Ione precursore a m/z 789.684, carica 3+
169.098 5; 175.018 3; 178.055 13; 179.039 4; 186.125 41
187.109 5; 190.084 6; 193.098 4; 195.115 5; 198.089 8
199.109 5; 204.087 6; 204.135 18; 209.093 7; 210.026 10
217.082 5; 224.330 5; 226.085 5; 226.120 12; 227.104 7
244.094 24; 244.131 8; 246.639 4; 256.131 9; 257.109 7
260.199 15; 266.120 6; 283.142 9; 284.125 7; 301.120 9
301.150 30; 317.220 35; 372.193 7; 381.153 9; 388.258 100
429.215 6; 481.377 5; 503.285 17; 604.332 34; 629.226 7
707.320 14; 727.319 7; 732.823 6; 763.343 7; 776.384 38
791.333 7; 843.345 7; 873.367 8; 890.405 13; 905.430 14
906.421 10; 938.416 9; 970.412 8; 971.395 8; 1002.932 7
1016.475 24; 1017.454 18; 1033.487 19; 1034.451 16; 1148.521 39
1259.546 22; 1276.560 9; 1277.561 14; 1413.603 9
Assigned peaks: 260.199 = y2 +LK, 317.220 = y3 +G, 388.258 = y4 +A, 503.285 = y5 +D, 604.332 = y6 +T, 776.384 = y8 +GD, 905.430 = y9 +E, 1033.487 = y10 +Q, 1148.521 = y11 +D, 1276.560 = y12 +Q, 707.320 = y13++ +H, 186.125 = b1 +[Carbamidomethyl]-K, 301.150 = b2 +D, 429.215 = b3 +Q, 1259.546 = y12-NH3, 283.142 = b2-H2O, 284.125 = b2-NH3, 890.405 = b8-CH4SO, 217.082 = int DT, 244.094 = int DQ, 381.153 = int HQD, 1277.561 = y12 M+1
Peptide: [Carbamidomethyl]-KDQGGYTM[Oxidation]HQDQEGDTDAGLK
Estimated probability: 65%
Other contenders: K[Carbamidomethyl]DQGGYTM[Oxidation]HQDQEGDTDAGLK - 10%
The doubt is over which residue is modified.
Precursor neutral mass: 2366.030 Da

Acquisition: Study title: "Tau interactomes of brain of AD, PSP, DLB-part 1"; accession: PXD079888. Organism(s): Homo sapiens. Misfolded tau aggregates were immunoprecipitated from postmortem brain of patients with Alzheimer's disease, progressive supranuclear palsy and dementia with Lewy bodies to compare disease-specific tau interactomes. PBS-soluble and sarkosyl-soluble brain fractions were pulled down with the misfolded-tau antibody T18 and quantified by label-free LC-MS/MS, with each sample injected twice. The sample: material: postmortem brain; clinical group: progressive supranuclear palsy; treatment: pull-down with T18 anti-misfolded tau antibody. Digestion of the proteins employed trypsin. Fragmentation: HCD; instrument: Q Exactive.